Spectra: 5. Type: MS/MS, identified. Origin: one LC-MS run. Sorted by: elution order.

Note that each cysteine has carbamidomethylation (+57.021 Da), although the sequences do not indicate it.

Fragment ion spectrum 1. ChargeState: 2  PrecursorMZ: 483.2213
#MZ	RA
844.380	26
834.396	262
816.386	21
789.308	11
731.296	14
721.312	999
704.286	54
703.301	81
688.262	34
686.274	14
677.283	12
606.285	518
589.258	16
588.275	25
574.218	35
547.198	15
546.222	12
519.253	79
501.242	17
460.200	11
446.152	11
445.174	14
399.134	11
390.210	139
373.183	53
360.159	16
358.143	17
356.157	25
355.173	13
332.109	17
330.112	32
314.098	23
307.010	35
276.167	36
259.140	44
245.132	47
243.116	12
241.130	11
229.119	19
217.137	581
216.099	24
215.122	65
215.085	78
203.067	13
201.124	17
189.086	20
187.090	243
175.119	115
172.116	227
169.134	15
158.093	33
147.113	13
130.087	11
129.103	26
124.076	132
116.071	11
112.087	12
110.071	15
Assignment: MLDSENTR
Match probability: 0.99
Elemental formula: C37H64N12O16S
Share of listed intensity explained: 73%
Cleavages seen: 7 of 7
From protein: Rootletin (CROCC, Q5TZA2)
Peaks accounted for:
ion	m/z
imm(R-NH3)	112.087
y1-NH3	158.093
y1	175.119
LD-CO internal	201.124
DS internal	203.067
NT internal	216.099
a2	217.137
LD internal	229.119
b2	245.132
y2-NH3	259.140
y2	276.167
DSE-H2O internal	314.098
DSE internal	332.109
b3	360.159
y3-NH3	373.183
y3	390.210
DSEN internal	446.152
y4-H2O	501.242
y4	519.253
y5-H2O	588.275
y5-NH3	589.258
y5	606.285
y6-H2O	703.301
y6-NH3	704.286
y6	721.312
y7-H2O	816.386
y7	834.396

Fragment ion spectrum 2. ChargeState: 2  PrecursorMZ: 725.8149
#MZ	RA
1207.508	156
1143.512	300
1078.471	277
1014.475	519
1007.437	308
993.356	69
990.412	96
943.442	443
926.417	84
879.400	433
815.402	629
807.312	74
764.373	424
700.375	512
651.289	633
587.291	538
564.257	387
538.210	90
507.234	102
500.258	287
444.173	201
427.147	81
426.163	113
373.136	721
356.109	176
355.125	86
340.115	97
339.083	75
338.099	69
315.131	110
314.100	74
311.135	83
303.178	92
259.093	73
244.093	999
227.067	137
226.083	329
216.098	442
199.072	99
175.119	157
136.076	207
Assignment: NEEAQDLSGGM(+15.99)QR
Match probability: 0.99
Elemental formula: C55H91N19O25S
Share of listed intensity explained: 71%
Cleavages seen: 10 of 12
From protein: Retinal-specific phospholipid-transporting ATPase ABCA4 (ABCA4, P78363)
Peaks accounted for:
ion	m/z
y1	175.119
a2	216.098
b2-H2O	226.083
b2-NH3	227.067
b2	244.093
EE internal	259.093
y2	303.178
AQD internal	315.131
b3-H2O	355.125
b3-NH3	356.109
b3	373.136
b4-H2O	426.163
b4-NH3	427.147
b4	444.173
y5-CH4SO	500.258
y4	507.234
y5	564.257
y6-CH4SO	587.291
y6	651.289
y7-CH4SO	700.375
y7	764.373
y8-CH4SO	815.402
y8	879.400

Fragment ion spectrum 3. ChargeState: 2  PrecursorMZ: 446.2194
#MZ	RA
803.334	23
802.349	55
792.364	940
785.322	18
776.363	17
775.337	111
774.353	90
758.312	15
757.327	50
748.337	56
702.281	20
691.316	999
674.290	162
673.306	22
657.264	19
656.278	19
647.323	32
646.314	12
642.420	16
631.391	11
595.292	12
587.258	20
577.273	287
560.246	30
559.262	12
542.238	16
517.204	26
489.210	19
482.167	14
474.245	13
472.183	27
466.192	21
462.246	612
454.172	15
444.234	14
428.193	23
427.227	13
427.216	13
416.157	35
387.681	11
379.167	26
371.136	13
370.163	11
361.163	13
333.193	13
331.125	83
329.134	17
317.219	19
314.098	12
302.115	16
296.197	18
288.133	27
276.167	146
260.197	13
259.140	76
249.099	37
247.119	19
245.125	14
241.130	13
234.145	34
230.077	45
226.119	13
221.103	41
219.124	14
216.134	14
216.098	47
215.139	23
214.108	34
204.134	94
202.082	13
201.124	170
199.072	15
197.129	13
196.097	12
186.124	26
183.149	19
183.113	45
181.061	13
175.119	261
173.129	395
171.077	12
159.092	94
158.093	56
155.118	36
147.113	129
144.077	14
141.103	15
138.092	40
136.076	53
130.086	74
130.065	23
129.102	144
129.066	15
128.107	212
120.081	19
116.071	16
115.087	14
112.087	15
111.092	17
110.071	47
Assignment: VTNDWTR
Match probability: 0.99
Elemental formula: C38H58N12O13
Share of listed intensity explained: 70%
Cleavages seen: 6 of 6
From protein: Rootletin (CROCC, Q5TZA2)
Peaks accounted for:
ion	m/z
imm(R-NH3)	112.087
y1-NH3	158.093
imm(W)	159.092
a2	173.129
y1	175.119
b2-H2O	183.113
b2	201.124
ND-CO internal	202.082
TN internal	216.098
ND internal	230.077
y2-NH3	259.140
y2	276.167
WT internal	288.133
DW internal	302.115
TND internal	331.125
y6-H2O++	387.681
NDW internal	416.157
y3-H2O	444.234
y3	462.246
TNDW internal	517.204
y4-H2O	559.262
y4-NH3	560.246
y4	577.273
y5-H2O	673.306
y5-NH3	674.290
y5	691.316
y6-H2O	774.353
y6-NH3	775.337
y6	792.364

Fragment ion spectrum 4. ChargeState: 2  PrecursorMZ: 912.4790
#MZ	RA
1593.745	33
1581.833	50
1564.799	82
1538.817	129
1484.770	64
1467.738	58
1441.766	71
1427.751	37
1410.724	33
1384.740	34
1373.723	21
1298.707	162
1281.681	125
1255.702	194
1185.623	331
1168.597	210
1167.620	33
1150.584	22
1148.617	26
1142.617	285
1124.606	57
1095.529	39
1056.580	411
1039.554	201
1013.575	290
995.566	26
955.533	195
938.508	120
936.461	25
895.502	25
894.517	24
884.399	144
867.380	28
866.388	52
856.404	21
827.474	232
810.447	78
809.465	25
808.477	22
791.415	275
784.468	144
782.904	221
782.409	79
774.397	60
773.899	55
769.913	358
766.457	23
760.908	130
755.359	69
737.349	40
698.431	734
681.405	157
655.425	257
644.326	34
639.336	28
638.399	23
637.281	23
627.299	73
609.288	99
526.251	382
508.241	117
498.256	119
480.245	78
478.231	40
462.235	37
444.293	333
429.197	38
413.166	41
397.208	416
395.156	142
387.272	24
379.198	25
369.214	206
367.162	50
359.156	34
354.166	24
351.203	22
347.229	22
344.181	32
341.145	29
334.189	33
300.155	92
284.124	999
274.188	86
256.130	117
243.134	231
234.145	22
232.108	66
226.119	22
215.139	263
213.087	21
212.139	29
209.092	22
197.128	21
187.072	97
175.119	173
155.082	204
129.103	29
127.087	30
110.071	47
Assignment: LEPGELETQEPR(+0.98)GLVR
Match probability: 0.99
Elemental formula: C78H130N22O28
Share of listed intensity explained: 68%
Cleavages seen: 13 of 15
From protein: Rootletin (CROCC, Q5TZA2)
Peaks accounted for:
ion	m/z
PG-CO internal	127.087
PG internal	155.082
y1	175.119
GE internal	187.072
a2	215.139
b2	243.134
y2	274.188
EPG internal	284.124
GEL internal	300.155
ETQ-H2O internal	341.145
LET internal	344.181
ETQ internal	359.156
a4	369.214
b4-H2O	379.198
y3	387.272
b4	397.208
EPGE internal	413.166
GELE internal	429.197
y4	444.293
a5	498.256
b5-H2O	508.241
b5	526.251
PGELET internal	627.299
b6	639.336
y6-NH3	681.405
y6	698.431
y14-H2O++	782.409
y14-NH3++	782.904
y14++	791.415
y7-H2O	809.465
y7-NH3	810.447
y7	827.474
y8-NH3	938.508
y8	955.533
y9-NH3	1039.554
y9	1056.580
y10-H2O	1167.620
y10-NH3	1168.597
y10	1185.623
y11-NH3	1281.681
y11	1298.707
y12-NH3	1410.724
y12	1427.751
y13-NH3	1467.738
y13	1484.770
y14-NH3	1564.799
y14	1581.833

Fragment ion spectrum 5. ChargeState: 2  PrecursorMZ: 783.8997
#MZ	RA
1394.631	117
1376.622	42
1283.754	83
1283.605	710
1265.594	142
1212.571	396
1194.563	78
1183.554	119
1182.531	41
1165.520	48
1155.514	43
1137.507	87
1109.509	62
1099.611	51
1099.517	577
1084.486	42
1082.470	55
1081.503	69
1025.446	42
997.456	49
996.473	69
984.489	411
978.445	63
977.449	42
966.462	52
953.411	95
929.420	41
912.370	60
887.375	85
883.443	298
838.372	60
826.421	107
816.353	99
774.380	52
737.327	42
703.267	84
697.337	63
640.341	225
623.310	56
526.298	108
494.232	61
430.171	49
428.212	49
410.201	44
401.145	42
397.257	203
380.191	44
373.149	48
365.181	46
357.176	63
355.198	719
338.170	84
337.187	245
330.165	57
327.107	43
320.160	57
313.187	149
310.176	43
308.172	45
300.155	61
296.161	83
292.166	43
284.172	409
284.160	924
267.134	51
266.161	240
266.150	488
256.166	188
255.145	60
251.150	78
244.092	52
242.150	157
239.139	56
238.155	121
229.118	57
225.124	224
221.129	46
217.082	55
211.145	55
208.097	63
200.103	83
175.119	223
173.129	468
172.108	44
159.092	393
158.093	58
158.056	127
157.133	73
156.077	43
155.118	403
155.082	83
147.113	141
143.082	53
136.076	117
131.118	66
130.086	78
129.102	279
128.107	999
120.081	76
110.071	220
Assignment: (+42.01)-LQALDTGWNELHK
Match probability: 0.99
Elemental formula: C70H107N19O22
Share of listed intensity explained: 57%
Cleavages seen: 11 of 12
From protein: Spectrin beta chain, non-erythrocytic 1 (SPTBN1, Q01082)
Peaks accounted for:
ion	m/z
imm(H)	110.071
a1	128.107
y1-H2O	129.102
y1-NH3	130.086
y1	147.113
imm(W)	159.092
QA-CO internal	172.108
QA internal	200.103
DT internal	217.082
LD internal	229.118
NE internal	244.092
LH internal	251.150
a2	256.166
b2-H2O	266.150
y2-H2O	266.161
b2-NH3	267.134
b2	284.160
y2	284.172
ALD internal	300.155
QAL internal	313.187
LDT internal	330.165
b3-H2O	337.187
b3-NH3	338.170
b3	355.198
NEL internal	357.176
ELH internal	380.191
y3	397.257
QALD internal	428.212
WNE internal	430.171
y4	526.298
y5-NH3	623.310
y5	640.341
y6	826.421
y7	883.443
y8	984.489
y9-H2O	1081.503
y9	1099.517

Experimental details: Derived from Homo sapiens. Sample conditions: clinical group: histologically normal; time: adult; material: retina; extract: SDS-PAGE gel protein fractionation; method: gel fractionation, LTQ Orbitrap Elite; fraction: 03. Cleavage enzyme: trypsin. Fragmentation: HCD.